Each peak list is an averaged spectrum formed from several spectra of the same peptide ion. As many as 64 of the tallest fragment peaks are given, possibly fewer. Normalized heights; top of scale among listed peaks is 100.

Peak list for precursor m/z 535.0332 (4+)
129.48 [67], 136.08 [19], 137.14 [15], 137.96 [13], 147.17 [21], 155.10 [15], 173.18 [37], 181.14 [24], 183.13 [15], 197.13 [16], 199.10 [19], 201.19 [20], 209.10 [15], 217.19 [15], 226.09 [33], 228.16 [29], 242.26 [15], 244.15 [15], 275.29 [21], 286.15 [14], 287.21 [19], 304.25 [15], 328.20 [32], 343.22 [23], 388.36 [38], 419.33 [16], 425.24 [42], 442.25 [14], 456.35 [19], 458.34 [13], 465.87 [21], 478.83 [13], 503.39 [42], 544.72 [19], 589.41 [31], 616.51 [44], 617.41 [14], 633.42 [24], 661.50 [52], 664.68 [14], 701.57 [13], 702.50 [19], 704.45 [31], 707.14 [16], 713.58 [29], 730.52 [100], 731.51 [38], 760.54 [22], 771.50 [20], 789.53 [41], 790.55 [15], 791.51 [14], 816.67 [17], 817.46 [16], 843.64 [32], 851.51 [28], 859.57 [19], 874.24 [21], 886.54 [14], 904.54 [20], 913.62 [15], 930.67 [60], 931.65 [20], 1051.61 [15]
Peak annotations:
y1: 147.17
b2: 244.15
y2: 275.29
y3: 388.36
y8++: 465.87
y4: 503.39
y5: 616.51
y5 isotope: 617.41
b12++: 704.45
y6: 730.52
y6 isotope: 731.51
y14++: 816.67
y7: 843.64
y15++: 874.24
y8-NH3: 913.62
y8: 930.67
y8 isotope: 931.65
Best candidate: ENFDFRPGMISINLDLKK
Estimated probability: 99%
Mods: none
Monoisotopic mass: 2136.1038 Da
Matched intensity: 35%
Bond coverage: 11 of 17

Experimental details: The biological material was derived from Zea mays. For these spectra the fragmentation method was HCD. Fragments were measured at unit resolution, so match them within 0.5 m/z.